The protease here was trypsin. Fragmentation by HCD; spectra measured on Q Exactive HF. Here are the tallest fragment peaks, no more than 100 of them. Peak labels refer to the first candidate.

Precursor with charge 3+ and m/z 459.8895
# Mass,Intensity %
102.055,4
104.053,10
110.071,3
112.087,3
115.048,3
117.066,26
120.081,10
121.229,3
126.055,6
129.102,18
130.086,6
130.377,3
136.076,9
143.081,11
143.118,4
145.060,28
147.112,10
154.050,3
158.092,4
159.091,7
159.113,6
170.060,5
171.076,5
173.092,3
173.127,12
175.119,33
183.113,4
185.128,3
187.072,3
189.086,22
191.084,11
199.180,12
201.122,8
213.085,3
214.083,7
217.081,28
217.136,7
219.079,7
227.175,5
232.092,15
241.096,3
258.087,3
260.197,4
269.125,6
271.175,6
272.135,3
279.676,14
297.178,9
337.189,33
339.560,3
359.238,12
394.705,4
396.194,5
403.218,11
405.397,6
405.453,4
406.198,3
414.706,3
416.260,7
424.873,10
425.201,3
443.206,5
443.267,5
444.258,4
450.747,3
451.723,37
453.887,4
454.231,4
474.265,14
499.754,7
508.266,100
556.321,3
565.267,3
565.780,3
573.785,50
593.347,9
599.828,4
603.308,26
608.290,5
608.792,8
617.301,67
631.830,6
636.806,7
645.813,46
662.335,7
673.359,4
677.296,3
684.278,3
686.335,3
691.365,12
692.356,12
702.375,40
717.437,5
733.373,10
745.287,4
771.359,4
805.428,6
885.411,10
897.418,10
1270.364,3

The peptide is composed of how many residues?
Residues: 12.

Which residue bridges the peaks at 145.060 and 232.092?
Observed 87.032, residue mass 87.032, matched to serine (S).

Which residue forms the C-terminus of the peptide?
Arginine, symbol R.

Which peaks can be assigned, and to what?
- y1, 175.119
- y4++, 279.676
- y5++, 337.189
- y6++, 394.705
- y7++, 451.723
- y8++, 508.266
- y9++, 573.785
- y10++, 617.301
- y11++, 645.813
- b2, 145.060
- b3, 232.092
- y1-NH3, 158.092
- y2-NH3, 272.135
- y7-NH3, 885.411
- y8-NH3++, 499.754
- y9-NH3++, 565.267
- y10-NH3++, 608.792
- y11-H2O++, 636.806
- b3-H2O, 214.083
- a2, 117.066
- precursor-H2O+++, 453.887
- int SM-CO, 191.084
- int SM, 219.079
- immonium M, 104.053
- immonium R-NH3, 112.087

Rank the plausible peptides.
SGSMLNDDRLNR
Match probability: 99%

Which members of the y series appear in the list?
y1, y4, y5, y6, y7, y8, y9, y10 and y11.

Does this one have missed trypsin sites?
1, after R9.